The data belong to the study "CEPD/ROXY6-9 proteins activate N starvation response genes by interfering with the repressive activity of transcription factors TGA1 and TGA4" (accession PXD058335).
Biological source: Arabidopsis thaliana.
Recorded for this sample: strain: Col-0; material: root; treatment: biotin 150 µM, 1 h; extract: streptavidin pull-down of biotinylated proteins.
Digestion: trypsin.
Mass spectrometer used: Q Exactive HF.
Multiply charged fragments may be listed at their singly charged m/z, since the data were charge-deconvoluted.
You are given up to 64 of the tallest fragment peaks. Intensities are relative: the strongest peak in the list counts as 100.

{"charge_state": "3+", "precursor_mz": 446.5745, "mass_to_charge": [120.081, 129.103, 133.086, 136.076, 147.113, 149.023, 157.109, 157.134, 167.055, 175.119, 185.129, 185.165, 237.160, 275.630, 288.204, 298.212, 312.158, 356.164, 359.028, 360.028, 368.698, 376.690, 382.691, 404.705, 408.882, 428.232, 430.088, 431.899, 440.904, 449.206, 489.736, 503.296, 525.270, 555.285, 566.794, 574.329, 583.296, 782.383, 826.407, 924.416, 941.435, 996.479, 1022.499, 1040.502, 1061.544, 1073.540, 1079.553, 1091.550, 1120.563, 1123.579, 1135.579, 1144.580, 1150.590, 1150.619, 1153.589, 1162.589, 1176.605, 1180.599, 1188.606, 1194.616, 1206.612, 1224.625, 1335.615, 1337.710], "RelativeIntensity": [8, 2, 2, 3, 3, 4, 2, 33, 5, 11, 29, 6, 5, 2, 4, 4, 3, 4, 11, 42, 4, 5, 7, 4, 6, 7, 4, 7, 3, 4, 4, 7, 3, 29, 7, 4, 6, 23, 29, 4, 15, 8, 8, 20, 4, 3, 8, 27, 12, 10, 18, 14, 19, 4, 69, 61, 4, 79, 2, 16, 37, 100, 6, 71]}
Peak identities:
175.119: y(1) +R
288.204: y(2) +I
503.296: y(4) +SQ
574.329: y(5) +A
941.435: y(8) +D[Cation:Ca]TL
1040.502: y(9) +V
1153.589: y(10) +L
1224.625: y(11) +A
408.882: y(11)^3+
185.129: b(2) +IA
298.212: b(3) +L
157.109: y(1)-18
924.416: y(8)-17
1022.499: y(9)-18
1135.579: y(10)-18
1206.612: y(11)-18
157.134: a(2)
440.904: parent-17^3+
1337.710: parent
Top candidate: IALVDTLASQIR + a calcium ion in place of two protons (+37.947 Da) (site open)
Confidence: 90%